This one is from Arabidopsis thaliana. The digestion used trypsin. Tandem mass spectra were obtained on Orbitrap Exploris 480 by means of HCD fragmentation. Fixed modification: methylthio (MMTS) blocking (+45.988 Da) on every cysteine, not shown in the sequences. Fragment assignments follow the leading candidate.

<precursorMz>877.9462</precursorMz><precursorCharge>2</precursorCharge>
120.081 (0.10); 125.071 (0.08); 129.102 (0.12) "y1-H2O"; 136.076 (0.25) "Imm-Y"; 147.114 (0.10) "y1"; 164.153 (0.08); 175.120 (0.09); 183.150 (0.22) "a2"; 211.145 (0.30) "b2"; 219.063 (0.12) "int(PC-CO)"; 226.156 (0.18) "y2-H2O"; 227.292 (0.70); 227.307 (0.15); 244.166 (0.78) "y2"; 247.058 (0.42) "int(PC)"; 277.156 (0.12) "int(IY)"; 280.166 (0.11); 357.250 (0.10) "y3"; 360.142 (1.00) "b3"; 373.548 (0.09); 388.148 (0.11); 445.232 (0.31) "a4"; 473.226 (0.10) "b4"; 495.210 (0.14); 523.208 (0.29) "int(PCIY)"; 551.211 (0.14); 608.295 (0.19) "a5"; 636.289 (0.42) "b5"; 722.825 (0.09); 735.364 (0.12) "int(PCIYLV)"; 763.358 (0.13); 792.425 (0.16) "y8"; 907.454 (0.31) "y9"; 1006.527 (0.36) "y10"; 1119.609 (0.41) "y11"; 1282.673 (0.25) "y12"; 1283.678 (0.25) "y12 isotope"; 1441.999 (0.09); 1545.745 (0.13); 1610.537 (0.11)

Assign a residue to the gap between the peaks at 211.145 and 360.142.
The residue mass of cysteine (C) with methylthio (MMTS) blocking is 148.997, which matches the gap of 148.997.

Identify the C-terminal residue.
Residue: lysine (K).

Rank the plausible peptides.
LPCIYLVDSGGAYLPK (99%)

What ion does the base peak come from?
At m/z 360.142: b3, corresponding to the first 3 residues (LPC), charge 1+.

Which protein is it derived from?
Methylcrotonoyl-CoA carboxylase beta chain, mitochondrial (MCCB, Q9LDD8), residues 183 to 198; the same sequence is also encoded elsewhere (other genes: 1).